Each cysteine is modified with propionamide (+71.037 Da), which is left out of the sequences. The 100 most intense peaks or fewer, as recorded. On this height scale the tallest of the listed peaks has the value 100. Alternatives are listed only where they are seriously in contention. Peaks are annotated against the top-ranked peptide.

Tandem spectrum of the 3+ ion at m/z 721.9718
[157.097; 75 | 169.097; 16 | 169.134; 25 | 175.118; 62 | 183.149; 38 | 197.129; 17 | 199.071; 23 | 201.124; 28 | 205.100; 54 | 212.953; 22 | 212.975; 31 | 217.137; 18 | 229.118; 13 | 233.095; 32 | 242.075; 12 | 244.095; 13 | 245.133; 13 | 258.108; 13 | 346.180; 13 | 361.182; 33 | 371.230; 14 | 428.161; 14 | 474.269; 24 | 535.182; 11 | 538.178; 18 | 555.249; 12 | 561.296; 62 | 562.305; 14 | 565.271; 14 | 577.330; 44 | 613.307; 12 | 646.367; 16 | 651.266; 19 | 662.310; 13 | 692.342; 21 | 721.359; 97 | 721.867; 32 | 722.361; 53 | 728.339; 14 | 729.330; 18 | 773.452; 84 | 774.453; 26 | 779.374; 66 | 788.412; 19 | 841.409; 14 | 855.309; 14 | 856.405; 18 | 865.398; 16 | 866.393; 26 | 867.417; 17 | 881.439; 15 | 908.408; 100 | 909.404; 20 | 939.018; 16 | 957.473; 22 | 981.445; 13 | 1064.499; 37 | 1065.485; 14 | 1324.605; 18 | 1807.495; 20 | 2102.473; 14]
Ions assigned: y1 +R 175.12 | y3 +AD 361.18 | y4 +L 474.27 | y5 +S 561.30 | y6 +M 692.34 | y7 +S 779.37 | y8 +E 908.41 | y10 +GV 1064.50 | b5 538.18 | b6 +I 651.27 | b8 +GM[+15.9949] 855.31 | b3-18 242.08 | y8 isotope 909.40
Ranked matches: {"N[+0.9840]GSYDIGM[+15.9949]ACGVESMSLADR": "95%"}
Theoretical neutral mass: 2162.8919 Da
Precursor mass error: +0.8 ppm
Share of listed intensity explained: 29%
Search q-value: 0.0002
Neutral mass: 2162.894 Da
Residues whose order the peaks leave open: N1-D5, G7-M8, A9-C10, G11-V12, A18-D19

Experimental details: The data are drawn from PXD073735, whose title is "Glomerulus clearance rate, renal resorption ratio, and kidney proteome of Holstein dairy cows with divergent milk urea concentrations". The sample is from Bos taurus. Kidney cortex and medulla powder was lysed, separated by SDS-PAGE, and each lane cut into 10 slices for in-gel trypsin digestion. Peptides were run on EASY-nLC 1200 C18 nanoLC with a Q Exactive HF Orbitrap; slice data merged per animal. Experimental condition: strain: German Holstein; material: kidney cortex and medulla; medium: total mixed ration, 15% crude protein. The protease here was trypsin. MS/MS acquired on Q Exactive HF.